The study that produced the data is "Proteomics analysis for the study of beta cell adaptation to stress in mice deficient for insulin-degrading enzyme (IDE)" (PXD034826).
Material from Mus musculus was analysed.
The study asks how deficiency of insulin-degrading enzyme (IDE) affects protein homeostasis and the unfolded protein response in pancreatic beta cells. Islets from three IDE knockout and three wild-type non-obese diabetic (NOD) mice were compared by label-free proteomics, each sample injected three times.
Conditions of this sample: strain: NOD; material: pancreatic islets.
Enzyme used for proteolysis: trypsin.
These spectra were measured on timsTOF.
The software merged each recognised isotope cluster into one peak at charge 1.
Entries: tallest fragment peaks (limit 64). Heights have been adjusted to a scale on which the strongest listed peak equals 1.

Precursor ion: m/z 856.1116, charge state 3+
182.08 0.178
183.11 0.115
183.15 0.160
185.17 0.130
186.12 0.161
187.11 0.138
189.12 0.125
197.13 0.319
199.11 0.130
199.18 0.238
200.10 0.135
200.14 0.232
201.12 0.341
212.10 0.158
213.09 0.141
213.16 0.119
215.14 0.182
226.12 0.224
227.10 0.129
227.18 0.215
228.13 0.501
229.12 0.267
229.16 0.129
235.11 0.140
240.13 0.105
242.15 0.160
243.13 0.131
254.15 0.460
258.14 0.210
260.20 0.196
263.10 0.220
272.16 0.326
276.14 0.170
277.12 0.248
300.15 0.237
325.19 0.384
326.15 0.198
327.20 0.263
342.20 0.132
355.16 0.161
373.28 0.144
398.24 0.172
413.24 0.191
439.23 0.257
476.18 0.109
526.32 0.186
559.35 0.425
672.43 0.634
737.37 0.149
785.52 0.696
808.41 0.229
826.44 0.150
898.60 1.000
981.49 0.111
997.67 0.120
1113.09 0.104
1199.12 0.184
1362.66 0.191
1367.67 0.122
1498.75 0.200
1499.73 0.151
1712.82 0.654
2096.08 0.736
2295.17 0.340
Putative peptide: VATAQDDITGDGTTSNVLIIGELLK plus a sodium ion in place of a proton (+21.982 Da), site not determined (low)
Peaks accounted for: 260.20: y2 +LK, 373.28: y3 +L, 559.35: y5 +GE, 672.43: y6 +I, 785.52: y7 +I, 898.60: y8 +L, 997.67: y9 +V, 826.44: y16++, 2096.08: y20, 2295.17: y22 +AQ, 272.16: b3 +VAT, 254.15: b3-H2O, 325.19: b4-H2O, 300.15: internal-IGE, 327.20: internal-NVL, 413.24: internal-IIGE